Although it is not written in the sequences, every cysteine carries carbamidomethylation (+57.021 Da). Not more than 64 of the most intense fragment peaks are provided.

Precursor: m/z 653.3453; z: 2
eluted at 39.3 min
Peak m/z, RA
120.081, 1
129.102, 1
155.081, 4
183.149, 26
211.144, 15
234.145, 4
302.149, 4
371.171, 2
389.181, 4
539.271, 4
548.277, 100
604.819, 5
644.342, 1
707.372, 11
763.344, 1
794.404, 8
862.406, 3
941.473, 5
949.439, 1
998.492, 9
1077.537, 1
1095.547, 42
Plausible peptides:
#1 PLPGFSPYNVSK, 99%
Modifications: none
Formula: C62H92N14O17
Precursor mass error: -0.3 ppm
Explained intensity: 97%
Bonds covered: 7 of 11
Neutral mass: 1304.676 Da
Order not shown by the fragments: P7-V10, S11-K12
Marked peaks:
  120.081 imm F
  129.102 y1-H2O
  155.081 internal PG
  183.149 a2
  211.144 b2
  234.145 y2
  302.149 internal PGF
  389.181 internal PGFS
  539.271 y10-H2O++
  548.277 y10++
  604.819 y11++
  644.342 precursor-H2O++
  707.372 y6
  794.404 y7
  941.473 y8
  998.492 y9
  1077.537 y10-H2O
  1095.547 y10

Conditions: Recorded for this sample: run type: standard. Note that fragmentation was by HCD. Source: synthetic peptides.